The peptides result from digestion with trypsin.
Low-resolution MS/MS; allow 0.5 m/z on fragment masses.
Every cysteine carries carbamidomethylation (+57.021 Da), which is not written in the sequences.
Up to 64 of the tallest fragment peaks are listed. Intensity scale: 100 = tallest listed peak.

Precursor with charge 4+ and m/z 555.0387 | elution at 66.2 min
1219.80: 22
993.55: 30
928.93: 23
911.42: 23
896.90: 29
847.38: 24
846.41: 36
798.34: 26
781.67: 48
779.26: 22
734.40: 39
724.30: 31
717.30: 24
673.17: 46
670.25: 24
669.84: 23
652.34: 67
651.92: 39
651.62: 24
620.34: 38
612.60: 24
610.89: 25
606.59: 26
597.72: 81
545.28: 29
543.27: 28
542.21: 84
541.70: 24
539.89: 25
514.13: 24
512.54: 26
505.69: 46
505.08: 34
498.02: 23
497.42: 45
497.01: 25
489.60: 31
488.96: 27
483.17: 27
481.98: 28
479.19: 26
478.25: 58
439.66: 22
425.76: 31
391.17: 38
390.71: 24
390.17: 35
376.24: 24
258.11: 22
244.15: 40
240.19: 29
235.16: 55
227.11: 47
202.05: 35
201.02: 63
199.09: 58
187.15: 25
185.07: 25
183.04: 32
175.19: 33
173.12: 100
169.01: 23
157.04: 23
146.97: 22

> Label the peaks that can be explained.
y1 +R = 175.19; y4 +GYM[Oxidation] = 542.21; y5 +K = 670.25; y6 +Q = 798.34; y7 +I = 911.42; y12²⁺ = 724.30; y13²⁺ +D = 781.67; y17³⁺ = 673.17; b2 +LS = 201.02; b10²⁺ = 539.89; y1-H2O = 157.04; y5-H2O = 652.34; y10-H2O²⁺ = 610.89; b2-H2O = 183.04; a2 = 173.12; b11²⁺ or y15³⁺ = 597.72; y4 13C = 543.27

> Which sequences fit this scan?
LSPETKDHAVDLIQKGYM[Oxidation]R, 0.99

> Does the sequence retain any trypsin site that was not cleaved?
2, namely after K6 and K15.

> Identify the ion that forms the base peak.
The peak at m/z 173.12 belongs to a2, i.e. the first 2 residues (LS), charge 1+, minus CO.